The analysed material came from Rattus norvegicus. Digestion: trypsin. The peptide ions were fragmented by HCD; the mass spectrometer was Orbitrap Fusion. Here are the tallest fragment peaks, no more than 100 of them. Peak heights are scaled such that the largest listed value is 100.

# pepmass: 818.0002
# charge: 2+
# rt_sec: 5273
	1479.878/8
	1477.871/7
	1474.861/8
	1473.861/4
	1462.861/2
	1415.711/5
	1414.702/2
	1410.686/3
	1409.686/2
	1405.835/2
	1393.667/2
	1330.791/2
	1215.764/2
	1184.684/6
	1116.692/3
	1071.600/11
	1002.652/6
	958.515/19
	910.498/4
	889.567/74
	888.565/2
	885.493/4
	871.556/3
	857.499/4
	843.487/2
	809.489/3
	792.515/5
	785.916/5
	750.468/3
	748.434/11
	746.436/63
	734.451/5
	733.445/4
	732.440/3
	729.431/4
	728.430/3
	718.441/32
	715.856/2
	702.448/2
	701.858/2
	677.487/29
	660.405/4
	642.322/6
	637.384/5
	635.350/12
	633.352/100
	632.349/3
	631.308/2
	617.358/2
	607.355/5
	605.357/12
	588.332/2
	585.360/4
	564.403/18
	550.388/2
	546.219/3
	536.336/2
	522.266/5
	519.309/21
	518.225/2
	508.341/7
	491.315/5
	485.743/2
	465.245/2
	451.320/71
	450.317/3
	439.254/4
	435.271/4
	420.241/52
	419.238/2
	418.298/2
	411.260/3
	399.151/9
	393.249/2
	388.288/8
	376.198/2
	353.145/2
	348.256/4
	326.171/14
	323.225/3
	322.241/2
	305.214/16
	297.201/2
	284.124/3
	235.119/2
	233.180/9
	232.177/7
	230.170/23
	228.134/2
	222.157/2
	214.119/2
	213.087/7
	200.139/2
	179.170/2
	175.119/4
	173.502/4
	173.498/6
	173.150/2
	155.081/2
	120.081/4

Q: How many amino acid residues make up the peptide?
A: Residues: 9.

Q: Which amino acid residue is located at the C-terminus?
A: Lysine (K)

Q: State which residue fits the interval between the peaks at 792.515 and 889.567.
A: The gap is 97.052, which matches proline (P), residue mass 97.053.

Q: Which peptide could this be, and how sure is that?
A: (tmtpro)-DVNIPDLIK(tmtpro)
Match probability: 99%

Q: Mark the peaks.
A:
ion	m/z
internal NI-CO	200.139
internal PD	213.087
internal VN	214.119
internal NI	228.134
intact tag	305.214
internal IPD	326.171
b1	420.241
internal IPDL	439.254
y1	451.320
a2	491.315
b2	519.309
y2	564.403
a3	605.357
b3	633.352
y3	677.487
a4	718.441
b4-H2O	728.430
b4	746.436
y4	792.515
precursor-NH3++	809.489
b5	843.487
y5-H2O	871.556
y5	889.567
b6	958.515
y6	1002.652
b7	1071.600
y7	1116.692
b8	1184.684
y8	1215.764
Probably co-isolated: (tmtpro)-C(cam)GIIHPGEDFLC(cam)LEGK(tmtpro) (3+, m/z 818.43): y2 508.341, b2 522.266, b3 635.350, y3 637.384, b4 748.434, y4 750.468, b5 885.493, y5 910.498